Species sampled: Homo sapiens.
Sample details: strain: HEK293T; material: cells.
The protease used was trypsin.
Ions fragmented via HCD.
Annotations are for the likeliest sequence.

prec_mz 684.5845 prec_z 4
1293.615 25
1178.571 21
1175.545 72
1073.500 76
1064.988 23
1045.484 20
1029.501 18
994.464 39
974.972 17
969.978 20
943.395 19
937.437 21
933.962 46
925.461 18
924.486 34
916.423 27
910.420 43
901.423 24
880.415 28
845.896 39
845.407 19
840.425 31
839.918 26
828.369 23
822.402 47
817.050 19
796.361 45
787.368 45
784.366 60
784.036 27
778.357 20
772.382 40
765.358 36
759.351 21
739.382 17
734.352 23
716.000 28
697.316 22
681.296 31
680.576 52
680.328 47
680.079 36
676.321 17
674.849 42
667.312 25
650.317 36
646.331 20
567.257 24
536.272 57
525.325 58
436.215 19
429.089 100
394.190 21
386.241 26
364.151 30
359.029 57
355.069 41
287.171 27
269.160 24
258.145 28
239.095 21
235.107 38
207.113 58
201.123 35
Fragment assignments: {"y2-H2O": 258.145, "b3-H2O": 269.160, "b3": 287.171, "b4": 386.241, "y6^2": 394.190, "y4": 536.272, "y5": 650.317, "precursor-H2O^4": 680.079, "precursor-NH3^4": 680.328, "precursor-NH3^4 isotope": 680.576, "y18^3": 716.000, "b15^2": 772.382, "y20^3": 784.036, "y20^3 isotope": 784.366, "y6": 787.368, "y21^3": 817.050, "b9-NH3": 845.407, "y14^2": 880.415, "y7": 916.423, "y15^2": 937.437, "b18^2": 974.972, "y16^2": 994.464, "y8": 1029.501, "y18-NH3^2": 1064.988, "y18^2": 1073.500, "y20^2": 1175.545, "y10": 1293.615}
Best match: GKTVGFGTNNSEHITYLEHNPYEK
Assignment confidence: almost certain
Not ruled out: n/a
Mods: none; Formula: C121H179N33O40; Mass error: +3.7 ppm; Source protein: Cell division cycle 5-like protein (CDC5L, Q99459); Position in protein: 600-623